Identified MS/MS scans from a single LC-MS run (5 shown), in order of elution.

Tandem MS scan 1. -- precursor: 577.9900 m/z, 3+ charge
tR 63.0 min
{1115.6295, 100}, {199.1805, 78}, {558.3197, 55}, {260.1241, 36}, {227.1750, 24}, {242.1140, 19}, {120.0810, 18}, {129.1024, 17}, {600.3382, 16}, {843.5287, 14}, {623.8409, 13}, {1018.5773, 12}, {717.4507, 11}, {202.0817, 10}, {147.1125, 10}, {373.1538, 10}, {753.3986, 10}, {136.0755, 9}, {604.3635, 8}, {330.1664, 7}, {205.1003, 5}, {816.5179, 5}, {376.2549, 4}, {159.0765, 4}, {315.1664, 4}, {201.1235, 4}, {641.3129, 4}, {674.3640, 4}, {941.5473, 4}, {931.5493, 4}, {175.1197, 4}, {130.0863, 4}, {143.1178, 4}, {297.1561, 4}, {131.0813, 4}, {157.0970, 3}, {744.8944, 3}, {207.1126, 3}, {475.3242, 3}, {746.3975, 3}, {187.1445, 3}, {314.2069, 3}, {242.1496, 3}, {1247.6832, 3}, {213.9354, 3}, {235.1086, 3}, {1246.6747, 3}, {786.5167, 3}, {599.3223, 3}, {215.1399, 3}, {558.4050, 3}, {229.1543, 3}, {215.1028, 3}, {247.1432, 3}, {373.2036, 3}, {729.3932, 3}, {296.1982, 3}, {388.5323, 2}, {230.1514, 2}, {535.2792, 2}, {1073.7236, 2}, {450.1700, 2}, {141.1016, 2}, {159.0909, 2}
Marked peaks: 129.10 = y1-H2O | 130.09 = y1-NH3 | 131.08 = int. SA-CO | 147.11 = y1 | 159.08 = int. SA | 199.18 = a2 | 201.12 = int. LS | 215.10 = int. DV | 227.18 = b2 | 230.15 = int. TK | 242.11 = int. SAT-H2O | 260.12 = int. SAT | 296.20 = b3-H2O | 314.21 = b3 | 330.17 = int. EVT | 376.25 = y3 | 475.32 = y4 | 558.32 = y10++ | 599.32 = b6-H2O | 604.36 = y5 | 623.84 = y11++ | 641.31 = int. PSDVLE | 674.36 = y12++ | 717.45 = y6 | 753.40 = y14++ | 816.52 = y7 | 931.55 = y8 | 1018.58 = y9 | 1115.63 = y10 | 1246.67 = y11 | 1247.68 = y11 13C
Top hit: LLSATMPSDVLEVTKK, probability 99%

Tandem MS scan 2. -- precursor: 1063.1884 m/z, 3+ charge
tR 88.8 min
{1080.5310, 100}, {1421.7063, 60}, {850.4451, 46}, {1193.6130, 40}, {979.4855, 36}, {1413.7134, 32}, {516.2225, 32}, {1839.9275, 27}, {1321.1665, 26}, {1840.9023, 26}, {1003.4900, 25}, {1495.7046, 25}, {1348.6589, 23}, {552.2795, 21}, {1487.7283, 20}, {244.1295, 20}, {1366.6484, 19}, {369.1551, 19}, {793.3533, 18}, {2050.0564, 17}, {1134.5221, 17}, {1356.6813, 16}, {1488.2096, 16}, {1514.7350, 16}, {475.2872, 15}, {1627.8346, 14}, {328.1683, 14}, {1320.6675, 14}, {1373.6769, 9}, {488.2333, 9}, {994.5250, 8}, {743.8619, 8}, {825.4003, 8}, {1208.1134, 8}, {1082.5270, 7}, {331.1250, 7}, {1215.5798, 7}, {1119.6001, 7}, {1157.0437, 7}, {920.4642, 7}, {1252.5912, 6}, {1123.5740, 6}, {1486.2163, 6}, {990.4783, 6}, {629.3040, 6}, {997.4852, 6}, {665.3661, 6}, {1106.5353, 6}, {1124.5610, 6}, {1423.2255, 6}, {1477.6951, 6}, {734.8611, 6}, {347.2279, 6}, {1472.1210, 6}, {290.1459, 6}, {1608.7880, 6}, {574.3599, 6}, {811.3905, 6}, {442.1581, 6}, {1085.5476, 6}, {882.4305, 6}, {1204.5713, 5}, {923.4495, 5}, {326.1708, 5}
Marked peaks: 290.15 = y2 | 326.17 = int. IPD | 328.17 = b3-H2O | 442.16 = int. PNDD | 552.28 = y4 | 665.37 = y5 | 850.45 = y7 | 920.46 = y16++ | 979.49 = y8 | 1080.53 = y9 | 1085.55 = y19-NH3++ | 1193.61 = y10 | 1320.67 = a12 | 1348.66 = b12 | 1356.68 = y11 | 1413.71 = y12 | 1421.71 = y25++ | 1514.74 = y13 | 1627.83 = y14 | 1839.93 = y16 | 2050.06 = y18
Top hit: LTMPNDDITHPIPDLTGYITEGQIYVDR, probability 99%

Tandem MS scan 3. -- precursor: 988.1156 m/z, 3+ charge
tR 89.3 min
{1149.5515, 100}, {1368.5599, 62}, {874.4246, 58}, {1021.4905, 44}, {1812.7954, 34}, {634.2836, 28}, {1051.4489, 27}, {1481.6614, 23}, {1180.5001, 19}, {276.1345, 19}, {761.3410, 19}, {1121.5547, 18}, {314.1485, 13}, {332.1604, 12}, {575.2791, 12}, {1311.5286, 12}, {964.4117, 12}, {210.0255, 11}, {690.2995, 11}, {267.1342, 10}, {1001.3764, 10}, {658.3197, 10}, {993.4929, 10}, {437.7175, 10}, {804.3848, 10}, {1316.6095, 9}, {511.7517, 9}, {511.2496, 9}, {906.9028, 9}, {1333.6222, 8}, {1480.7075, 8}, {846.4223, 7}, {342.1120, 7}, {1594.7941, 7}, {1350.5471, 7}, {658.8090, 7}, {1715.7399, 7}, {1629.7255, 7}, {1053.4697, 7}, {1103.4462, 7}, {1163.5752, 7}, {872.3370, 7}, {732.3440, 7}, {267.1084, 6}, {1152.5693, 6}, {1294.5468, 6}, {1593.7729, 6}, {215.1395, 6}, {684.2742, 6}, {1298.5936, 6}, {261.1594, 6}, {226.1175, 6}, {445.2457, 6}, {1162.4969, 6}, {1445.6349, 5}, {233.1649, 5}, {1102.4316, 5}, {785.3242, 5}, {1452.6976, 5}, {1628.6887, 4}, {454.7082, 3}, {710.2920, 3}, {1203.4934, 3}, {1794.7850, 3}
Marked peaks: 226.12 = int. QP | 233.16 = int. LF-CO | 261.16 = int. LF | 267.11 = int. HE | 267.13 = y2 | 276.13 = int. FQ | 314.15 = int. PSF-H2O | 332.16 = int. PSF | 437.72 = b7++ | 445.25 = int. PSFL | 511.25 = b8++ | 511.75 = b8++ 13C | 575.28 = b9++ | 634.28 = y5 | 658.32 = b11-H2O++ | 658.81 = b11-NH3++ | 690.30 = b5 | 732.34 = b12-NH3++ | 761.34 = b6 | 804.38 = y7 | 874.42 = b7 | 906.90 = y16++ | 964.41 = y8 | 993.49 = a8 | 1021.49 = b8 | 1051.45 = y9 | 1121.55 = a9 | 1149.55 = b9 | 1162.50 = y10-H2O | 1180.50 = y10 | 1311.53 = y11 | 1316.61 = b11-NH3 | 1333.62 = b11 | 1350.55 = y12-H2O | 1368.56 = y12 | 1480.71 = b12 | 1481.66 = y13 | 1593.77 = b13 | 1628.69 = y14 | 1715.74 = y15 | 1794.79 = y16-H2O | 1812.80 = y16
Top hit: FRC[Carbamidomethyl]PEALFQPSFLGMESC[Carbamidomethyl]GIHETTF selected as M+1, probability 90%

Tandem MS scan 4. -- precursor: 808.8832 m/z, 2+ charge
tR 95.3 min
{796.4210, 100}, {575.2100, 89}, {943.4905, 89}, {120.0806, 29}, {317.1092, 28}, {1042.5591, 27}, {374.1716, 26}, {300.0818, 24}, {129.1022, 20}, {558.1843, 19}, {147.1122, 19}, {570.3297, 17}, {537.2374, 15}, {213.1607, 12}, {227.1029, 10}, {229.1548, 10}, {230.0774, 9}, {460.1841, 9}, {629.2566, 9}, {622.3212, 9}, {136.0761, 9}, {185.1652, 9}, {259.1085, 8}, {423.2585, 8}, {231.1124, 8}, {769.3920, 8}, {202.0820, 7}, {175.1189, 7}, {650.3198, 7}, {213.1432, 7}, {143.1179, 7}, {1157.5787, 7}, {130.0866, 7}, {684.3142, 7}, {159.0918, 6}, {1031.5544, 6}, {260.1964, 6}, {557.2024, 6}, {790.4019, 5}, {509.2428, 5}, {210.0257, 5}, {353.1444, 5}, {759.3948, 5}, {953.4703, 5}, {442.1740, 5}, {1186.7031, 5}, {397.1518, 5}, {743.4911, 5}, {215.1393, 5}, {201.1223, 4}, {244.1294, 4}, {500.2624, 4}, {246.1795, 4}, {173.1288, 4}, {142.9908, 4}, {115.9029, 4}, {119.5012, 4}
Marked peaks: 120.08 = imm(F) | 129.10 = y1-H2O | 130.09 = y1-NH3 | 136.08 = imm(Y) | 147.11 = y1 | 202.08 = int. SN | 227.10 = int. PE | 230.08 = int. ND | 231.11 = a2 | 259.11 = b2 | 260.20 = y2 | 317.11 = int. SND | 374.17 = int. FPE | 423.26 = y3 | 442.17 = b4-H2O | 460.18 = b4 | 537.24 = int. PEFY | 557.20 = b5-H2O | 558.18 = b5-NH3 | 570.33 = y4 | 575.21 = b5 | 650.32 = int. PEFYL | 796.42 = y6 | 943.49 = y7 | 1042.56 = y8 | 1157.58 = y9
Top hit: [Gln->pyro-Glu]-QFSNDVFPEFYLK, probability 99%

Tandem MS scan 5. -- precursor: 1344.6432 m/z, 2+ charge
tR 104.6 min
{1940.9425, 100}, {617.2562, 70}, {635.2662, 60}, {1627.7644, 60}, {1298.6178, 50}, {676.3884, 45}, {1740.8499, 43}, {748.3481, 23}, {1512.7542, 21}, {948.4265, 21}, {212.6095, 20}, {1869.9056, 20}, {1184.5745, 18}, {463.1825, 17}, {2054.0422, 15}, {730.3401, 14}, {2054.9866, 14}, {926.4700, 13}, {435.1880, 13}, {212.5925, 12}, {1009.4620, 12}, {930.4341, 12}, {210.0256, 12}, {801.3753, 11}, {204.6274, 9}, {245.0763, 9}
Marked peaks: 245.08 = int. DE | 435.19 = b4 | 463.18 = int. AFDE | 617.26 = b6-H2O | 635.27 = b6 | 676.39 = y6 | 730.34 = b7-H2O | 748.35 = b7 | 801.38 = b8-H2O | 926.47 = y8 | 930.43 = b9-H2O | 948.43 = b9 | 1184.57 = y10 | 1298.62 = y11 | 1512.75 = y13 | 1627.76 = y14 | 1740.85 = y15 | 1869.91 = y16 | 1940.94 = y17 | 2054.04 = y18
Top hit: TAFDEAIAELDTLNEESYKDSTLI, probability 90%

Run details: The sample material stems from Homo sapiens. Recorded for this sample: material: lung tissue; clinical group: lung adenocarcinoma tumor; method: nanoLC-MS/MS, Q Exactive Plus, data-dependent, label-free. Dissociation method: HCD.